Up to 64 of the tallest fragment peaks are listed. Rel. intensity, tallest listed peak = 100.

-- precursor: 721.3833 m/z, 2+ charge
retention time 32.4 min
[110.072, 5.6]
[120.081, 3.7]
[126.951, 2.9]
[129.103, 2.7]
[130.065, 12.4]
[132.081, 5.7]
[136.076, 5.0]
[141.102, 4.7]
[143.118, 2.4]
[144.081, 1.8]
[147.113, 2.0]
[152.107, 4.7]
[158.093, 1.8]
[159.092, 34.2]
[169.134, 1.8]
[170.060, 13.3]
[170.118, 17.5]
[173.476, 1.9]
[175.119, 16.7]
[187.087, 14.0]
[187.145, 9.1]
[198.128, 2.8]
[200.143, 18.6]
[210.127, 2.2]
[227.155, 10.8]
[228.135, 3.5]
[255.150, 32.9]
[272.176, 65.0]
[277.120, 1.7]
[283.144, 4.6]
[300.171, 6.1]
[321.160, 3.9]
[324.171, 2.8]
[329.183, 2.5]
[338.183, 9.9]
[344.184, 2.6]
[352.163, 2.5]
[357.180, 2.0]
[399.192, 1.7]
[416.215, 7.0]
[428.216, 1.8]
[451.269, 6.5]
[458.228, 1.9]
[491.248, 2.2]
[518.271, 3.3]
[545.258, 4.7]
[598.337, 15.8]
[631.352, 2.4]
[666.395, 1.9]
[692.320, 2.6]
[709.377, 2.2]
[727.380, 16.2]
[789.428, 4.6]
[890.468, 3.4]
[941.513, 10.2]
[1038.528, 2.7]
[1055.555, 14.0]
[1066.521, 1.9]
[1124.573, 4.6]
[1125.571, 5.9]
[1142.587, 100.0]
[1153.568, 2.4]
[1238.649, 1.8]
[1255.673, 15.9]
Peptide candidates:
- WISNK[hydroxyisobutyryl]EFIYR (highly likely, 90%)
Precursor mass error: +8.2 ppm | Matched intensity: 63% | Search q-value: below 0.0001 | Source protein: A-type potassium channel modulatory protein DPP6 (Dpp6, Q9Z218) | Position in protein: 89-98 | Organism: Mus musculus | Residues whose order the peaks leave open: none
Fragment annotation: 120.081 = imm F, 136.076 = imm Y, 158.093 = y1-NH3, 159.092 = imm W, 175.119 = y1, 272.176 = a2, 277.120 = int EF, 300.171 = b2, 321.160 = y2-NH3, 329.183 = int NK[hydroxyisobutyryl], 338.183 = y2, 344.184 = int K[hydroxyisobutyryl]E, 416.215 = int SNK[hydroxyisobutyryl], 451.269 = y3, 458.228 = int NK[hydroxyisobutyryl]E, 491.248 = int K[hydroxyisobutyryl]EF, 545.258 = int SNK[hydroxyisobutyryl]E, 598.337 = y4, 727.380 = y5, 941.513 = y6, 1038.528 = y7-NH3, 1055.555 = y7, 1124.573 = y8-H2O, 1125.571 = y8-NH3, 1142.587 = y8, 1238.649 = y9-NH3, 1255.673 = y9

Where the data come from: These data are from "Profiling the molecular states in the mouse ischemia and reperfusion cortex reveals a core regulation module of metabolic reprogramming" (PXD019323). The biological source of the sample is Mus musculus. Proteolysis was carried out with trypsin. Mass spectrometer: Q Exactive Plus. Fragmentation method: HCD.